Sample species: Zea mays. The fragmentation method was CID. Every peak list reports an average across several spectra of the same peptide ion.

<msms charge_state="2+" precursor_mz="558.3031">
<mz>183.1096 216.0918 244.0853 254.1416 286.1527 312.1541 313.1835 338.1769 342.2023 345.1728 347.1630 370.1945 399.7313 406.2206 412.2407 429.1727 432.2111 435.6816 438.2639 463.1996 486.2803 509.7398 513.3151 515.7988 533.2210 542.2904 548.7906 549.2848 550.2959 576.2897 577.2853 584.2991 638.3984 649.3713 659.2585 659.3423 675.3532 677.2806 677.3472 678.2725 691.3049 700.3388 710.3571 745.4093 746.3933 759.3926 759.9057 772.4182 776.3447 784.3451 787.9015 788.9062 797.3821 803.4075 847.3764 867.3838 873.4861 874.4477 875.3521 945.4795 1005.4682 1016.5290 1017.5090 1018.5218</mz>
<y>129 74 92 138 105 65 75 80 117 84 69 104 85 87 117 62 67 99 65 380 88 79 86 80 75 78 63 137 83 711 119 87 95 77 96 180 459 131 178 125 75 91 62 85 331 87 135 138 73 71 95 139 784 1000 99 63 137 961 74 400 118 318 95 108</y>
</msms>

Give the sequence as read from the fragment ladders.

The neutral mass of the precursor (m/z 558.3031, 2+) is 1114.592 Da.

For the y series, read from the C-terminus and start from water plus a proton (19.018):
y 463.1996: +444.1818 = a gap, not read here
y 576.2897: +113.0901 = L/I
y 675.3532: +99.0635 = V
y 746.3933: +71.0401 = A
y 803.4075: +57.0142 = G
y 874.4477: +71.0402 = A
y 945.4795: +71.0318 = A
y 1016.5290: +71.0495 = A
From the last y ion up to MH+: 99.07 = V

b ladder from the N-terminus, baseline proton = 1.007:
b 313.1835: +312.1762 = a gap, not read here
b 370.1945: +57.0110 = G

Reading, N- to C-terminus: VAAAGAVL<gap 444.1818> (unresolved stretches are given as masses). L stands for leucine or isoleucine, which have the same mass.

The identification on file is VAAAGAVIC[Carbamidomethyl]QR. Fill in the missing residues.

444.1818: C[Carbamidomethyl]QR, 444.190 by calculation
Whole peptide: calculated 1114.592 Da, measured 1114.592.

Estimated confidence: confident, 99%
Ion assignments: 803.4075 y7, 874.4477 y8, 576.2897 y4, 675.3532 y5, 945.4795 y9, 463.1996 y3, 746.3933 y6, 1016.5290 y10, 549.2848 parent-H2O 2+, 577.2853 y4 M+1, 286.1527 y2-NH3, 370.1945 b5, 338.1769 y5 2+, 313.1835 b4